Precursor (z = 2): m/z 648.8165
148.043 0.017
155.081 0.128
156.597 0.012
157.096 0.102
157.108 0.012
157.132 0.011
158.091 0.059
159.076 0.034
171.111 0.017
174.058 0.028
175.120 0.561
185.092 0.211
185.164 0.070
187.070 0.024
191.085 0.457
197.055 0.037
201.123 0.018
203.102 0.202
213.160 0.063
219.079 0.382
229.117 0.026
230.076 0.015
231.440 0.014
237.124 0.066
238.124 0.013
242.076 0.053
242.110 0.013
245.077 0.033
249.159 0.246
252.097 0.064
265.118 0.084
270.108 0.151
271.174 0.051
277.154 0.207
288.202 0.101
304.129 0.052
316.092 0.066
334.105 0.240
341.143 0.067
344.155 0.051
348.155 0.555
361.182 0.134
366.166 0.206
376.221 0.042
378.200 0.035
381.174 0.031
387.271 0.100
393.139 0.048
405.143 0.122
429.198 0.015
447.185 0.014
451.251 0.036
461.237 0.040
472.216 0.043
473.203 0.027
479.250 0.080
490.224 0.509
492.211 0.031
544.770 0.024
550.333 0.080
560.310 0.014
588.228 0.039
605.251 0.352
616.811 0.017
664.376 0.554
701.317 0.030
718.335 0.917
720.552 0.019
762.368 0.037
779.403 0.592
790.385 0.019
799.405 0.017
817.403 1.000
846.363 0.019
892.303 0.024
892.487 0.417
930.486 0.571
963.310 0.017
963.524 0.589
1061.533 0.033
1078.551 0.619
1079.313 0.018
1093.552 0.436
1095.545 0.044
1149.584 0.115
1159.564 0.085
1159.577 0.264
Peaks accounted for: 175.120 (y_1), 288.202 (y_2), 387.271 (y_3), 550.333 (y_4), 664.376 (y_5), 779.403 (y_6), 892.487 (y_7), 963.524 (y_8), 1078.551 (y_9), 1149.584 (y_10), 219.079 (b_2), 334.105 (b_3), 405.143 (b_4), 157.108 (y_1-H2O), 158.091 (y_1-NH3), 271.174 (y_2-NH3), 1061.533 (y_9-NH3), 155.081 (b_2-CH4SO), 270.108 (b_3-CH4SO), 316.092 (b_3-H2O), 341.143 (b_4-CH4SO), 846.363 (b_8-CH4SO), 191.085 (a_2), 376.221 (internal YVI), 393.139 (internal DNY), 492.211 (internal DNYV)
ID: M[Oxidation]ADALDNYVIR
Match confidence: firm, 99%
PTMs: oxidation on M1 | Elemental formula: C55H89N15O19S | Calculated mass: 1295.6180 Da | Precursor error: +0.4 ppm | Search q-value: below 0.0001 | Organism: Homo sapiens | Residues whose order the peaks leave open: none

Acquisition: Material from Homo sapiens was analysed. Experimental condition: material: cells; extract: streptavidin pull-down of biotinylated proteins. Digestion of the proteins employed trypsin. Mass spectrometer used: Q Exactive HF. Fragment peaks have been charge-reduced to 1+ wherever their charge could be determined.